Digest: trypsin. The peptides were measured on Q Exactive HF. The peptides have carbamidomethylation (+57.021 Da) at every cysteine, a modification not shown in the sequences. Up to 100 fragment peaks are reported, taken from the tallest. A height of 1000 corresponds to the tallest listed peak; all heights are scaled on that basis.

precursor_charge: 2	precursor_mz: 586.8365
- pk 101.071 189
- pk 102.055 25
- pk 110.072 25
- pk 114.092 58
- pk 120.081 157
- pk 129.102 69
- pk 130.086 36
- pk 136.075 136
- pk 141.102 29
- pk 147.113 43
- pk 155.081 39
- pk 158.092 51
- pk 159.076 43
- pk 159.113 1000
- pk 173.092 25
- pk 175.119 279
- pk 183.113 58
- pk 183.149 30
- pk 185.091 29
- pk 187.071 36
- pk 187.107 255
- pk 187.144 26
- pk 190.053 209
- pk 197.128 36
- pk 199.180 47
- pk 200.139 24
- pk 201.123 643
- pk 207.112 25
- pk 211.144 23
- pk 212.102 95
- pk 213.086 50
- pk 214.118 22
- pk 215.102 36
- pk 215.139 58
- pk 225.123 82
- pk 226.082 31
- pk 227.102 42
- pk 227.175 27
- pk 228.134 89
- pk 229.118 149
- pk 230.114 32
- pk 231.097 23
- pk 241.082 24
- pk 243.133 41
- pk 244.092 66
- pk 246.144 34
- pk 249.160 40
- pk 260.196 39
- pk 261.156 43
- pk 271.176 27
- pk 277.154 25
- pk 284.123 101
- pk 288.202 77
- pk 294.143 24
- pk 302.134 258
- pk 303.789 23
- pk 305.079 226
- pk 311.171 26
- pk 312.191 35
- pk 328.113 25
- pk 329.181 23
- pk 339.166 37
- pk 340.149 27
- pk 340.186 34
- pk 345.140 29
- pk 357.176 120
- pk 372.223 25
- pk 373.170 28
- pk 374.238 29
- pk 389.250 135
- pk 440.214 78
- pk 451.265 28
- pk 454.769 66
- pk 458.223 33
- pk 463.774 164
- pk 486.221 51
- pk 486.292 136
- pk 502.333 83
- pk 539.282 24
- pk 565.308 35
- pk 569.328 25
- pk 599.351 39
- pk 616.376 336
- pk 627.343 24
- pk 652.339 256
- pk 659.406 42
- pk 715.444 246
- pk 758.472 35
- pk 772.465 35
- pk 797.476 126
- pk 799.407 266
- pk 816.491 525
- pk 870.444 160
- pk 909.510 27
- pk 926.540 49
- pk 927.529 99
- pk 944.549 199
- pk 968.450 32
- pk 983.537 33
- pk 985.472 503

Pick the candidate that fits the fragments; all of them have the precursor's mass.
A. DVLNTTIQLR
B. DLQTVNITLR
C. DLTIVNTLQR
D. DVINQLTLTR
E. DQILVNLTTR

B: DLQTVNITLR.

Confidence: 0.99
Peak assignments: 101.071 Imm-Q; 158.092 y(1)-NH3; 175.119 y(1); 201.123 a(2); 229.118 b(2); 271.176 y(2)-NH3; 288.202 y(2); 329.181 a(3); 339.166 b(3)-H2O; 340.149 b(3)-NH3; 357.176 b(3); 372.223 y(3)-NH3; 389.250 y(3); 440.214 b(4)-H2O; 458.223 b(4); 463.774 y(8)-H2O²⁺; 502.333 y(4); 539.282 b(5)-H2O; 599.351 y(5)-NH3; 616.376 y(5); 715.444 y(6); 816.491 y(7); 926.540 y(8)-H2O; 927.529 y(8)-NH3; 944.549 y(8)